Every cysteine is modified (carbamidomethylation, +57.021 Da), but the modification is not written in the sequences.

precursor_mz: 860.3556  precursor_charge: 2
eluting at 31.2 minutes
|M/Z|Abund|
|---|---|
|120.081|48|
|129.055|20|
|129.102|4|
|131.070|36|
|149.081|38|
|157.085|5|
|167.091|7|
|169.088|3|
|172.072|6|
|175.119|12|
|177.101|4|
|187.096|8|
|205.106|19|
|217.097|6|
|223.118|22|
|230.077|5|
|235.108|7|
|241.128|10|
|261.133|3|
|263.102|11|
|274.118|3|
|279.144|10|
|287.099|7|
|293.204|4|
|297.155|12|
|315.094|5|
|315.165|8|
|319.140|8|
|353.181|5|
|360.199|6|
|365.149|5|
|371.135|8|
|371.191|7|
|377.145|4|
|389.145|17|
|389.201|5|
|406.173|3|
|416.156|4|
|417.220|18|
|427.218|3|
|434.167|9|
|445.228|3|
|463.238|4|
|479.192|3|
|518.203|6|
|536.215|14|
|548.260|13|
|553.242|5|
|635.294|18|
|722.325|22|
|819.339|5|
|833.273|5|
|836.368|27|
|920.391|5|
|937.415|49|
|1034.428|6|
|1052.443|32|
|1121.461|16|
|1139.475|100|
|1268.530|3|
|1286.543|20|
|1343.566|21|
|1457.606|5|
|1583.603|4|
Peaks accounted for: y1 +R 175.119, y4 +GGA 360.199, y5 +G 417.220, y6 +M 548.260, y7 +S 635.294, y8 +S 722.325, y9 +N 836.368, y10 +T 937.415, y11 +D 1052.443, y12 +S 1139.475, y13 +F 1286.543, y14 +G 1343.566, y15 +N 1457.606, b2 +FD 263.102, b3 +N 377.145, b4 +G 434.167, y9-NH3 819.339, y10-NH3 920.391, y11-H2O 1034.428, y12-H2O 1121.461, y13-H2O 1268.530, b4-H2O 416.156, a2 235.108, a4 406.173, internal NG 172.072, internal DN 230.077, internal DNG 287.099, internal NGF 319.140, immonium F 120.081
What it could be: {"FDNGFSDTNSSMGGGAR": "firm, 99%"}
Chemical formula: C69H102N22O28S
Calculated mass: 1718.6955 Da
Intensity explained: 60%
Order not fixed by the main ion series: F1-D2, G14-A16

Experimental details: Experimental condition: organism: Physcomitrella patens. Digestion of the proteins employed trypsin. Instrument used: Q Exactive.